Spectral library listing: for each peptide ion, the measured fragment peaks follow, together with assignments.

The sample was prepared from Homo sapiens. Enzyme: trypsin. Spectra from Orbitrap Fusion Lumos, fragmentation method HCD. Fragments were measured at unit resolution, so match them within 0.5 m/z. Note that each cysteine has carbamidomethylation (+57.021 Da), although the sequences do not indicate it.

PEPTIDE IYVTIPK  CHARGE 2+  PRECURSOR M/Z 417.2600
<peaks>
    110.1; 8%
    120.2; 12%
    129.1; 14% [y1-H2O]
    130.1; 6%
    136.1; 47% [Y immonium]
    137.1; 4%
    147.1; 9% [y1]
    158.1; 3%
    159.1; 4%
    175.1; 16%
    183.2; 4%
    185.2; 6%
    187.1; 8%
    196.2; 47%
    197.1; 3%
    201.1; 6%
    224.2; 20%
    226.2; 15% [y2-H2O]
    227.2; 4%
    232.2; 6%
    235.1; 7%
    243.0; 4%
    244.2; 100% [y2]
    245.1; 14%
    249.2; 48% [a2]
    250.1; 6%
    252.1; 4%
    253.1; 3%
    261.1; 3%
    263.1; 9%
    268.1; 4%
    272.1; 3%
    277.1; 16% [b2]
    278.1; 3%
    286.1; 6%
    288.1; 10%
    289.1; 4%
    296.2; 5%
    323.2; 3%
    338.2; 8%
    346.2; 14%
    347.2; 7%
    357.2; 8% [y3]
    360.2; 10%
    364.2; 16%
    365.1; 4%
    399.1; 5%
    400.0; 4%
    400.7; 4%
    408.6; 6%
    409.2; 10%
    447.2; 3%
    458.3; 10% [y4]
    459.3; 10% [b4-H2O]
    460.2; 3% [b4-H2O iso1]
    484.2; 3%
    497.3; 13%
    557.3; 27% [y5]
    558.3; 9% [y5 iso1]
    594.2; 8%
    611.3; 36%
    720.4; 19% [y6]
    721.4; 9% [y6 iso1]
    735.3; 3%
</peaks>
Reliability: firm, 99%

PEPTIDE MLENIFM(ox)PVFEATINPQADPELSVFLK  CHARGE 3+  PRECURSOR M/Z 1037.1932
<peaks>
    217.1; 27% [a2]
    226.2; 23%
    245.1; 15% [b2]
    260.1; 15% [y2]
    277.0; 17%
    340.2; 19%
    375.1; 22%
    407.1; 28% [y3]
    408.1; 14%
    412.2; 34%
    443.3; 14%
    473.2; 29%
    488.1; 22% [b4]
    491.2; 14%
    526.1; 13%
    532.3; 18%
    544.3; 14%
    546.3; 13% [b9++]
    556.4; 16%
    558.3; 14%
    593.3; 16% [y5]
    601.2; 19% [b5]
    627.3; 29%
    628.3; 15%
    638.3; 15%
    645.5; 16%
    662.3; 13%
    672.4; 47% [y12++]
    673.3; 17%
    712.4; 14%
    740.3; 17%
    749.3; 25%
    784.4; 29%
    785.5; 13%
    796.9; 13%
    838.3; 14%
    878.4; 15% [b7-NH3]
    895.3; 25% [b7]
    897.4; 24%
    926.8; 27%
    932.5; 82% [y8]
    933.5; 49% [y8 iso1]
    1028.1; 32%
    1033.9; 15%
    1047.5; 40% [y9]
    1048.6; 18% [y9 iso1]
    1068.5; 16%
    1069.5; 14%
    1084.6; 17%
    1091.3; 30%
    1107.6; 16%
    1118.6; 34% [y10]
    1119.6; 21% [y10 iso1]
    1214.5; 14%
    1215.5; 16%
    1246.6; 13% [y11]
    1343.7; 100% [y12]
    1344.7; 79% [y12 iso1]
    1345.6; 46%
    1457.8; 27% [y13]
    1458.6; 23% [y13 iso1]
    1459.6; 14%
    1472.7; 14%
    1586.8; 13%
</peaks>
Reliability: firm, 99%

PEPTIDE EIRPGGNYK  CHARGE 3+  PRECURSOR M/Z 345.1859
<peaks>
    102.1; 4%
    110.1; 6%
    112.1; 10%
    115.1; 11%
    129.1; 28% [y1-H2O]
    130.1; 16%
    136.1; 28% [Y immonium]
    147.1; 19% [y1]
    155.0; 3%
    172.1; 5%
    175.1; 9%
    185.1; 6%
    191.2; 4%
    197.2; 28%
    198.3; 3%
    215.1; 5% [a2]
    216.1; 3%
    225.1; 2%
    229.1; 9%
    233.0; 4%
    250.1; 6%
    253.2; 6%
    254.1; 3%
    275.2; 3%
    276.2; 2%
    288.1; 4%
    298.2; 2%
    310.1; 20% [y2]
    311.1; 2%
    318.2; 6%
    326.1; 3%
    327.0; 5%
    328.1; 3%
    353.2; 17%
    364.2; 7%
    378.9; 3%
    381.2; 100% [b3-H2O]
    382.2; 12%
    387.8; 6%
    396.3; 14% [y7++]
    407.2; 8%
    424.2; 5% [y3]
    452.8; 4%
    454.0; 3%
    461.1; 2%
    464.2; 4%
    481.1; 8%
    482.2; 9%
    483.2; 3%
    507.3; 4%
    521.2; 6%
    535.2; 16% [b5-H2O]
    536.3; 3% [b5-H2O iso1]
    538.2; 21% [y5]
    564.3; 3%
    592.3; 8%
    593.4; 3%
    595.4; 4%
    617.3; 8%
    618.2; 3%
    635.2; 4% [y6]
    645.3; 3%
    706.4; 3%
    707.3; 3%
</peaks>
Reliability: firm, 99%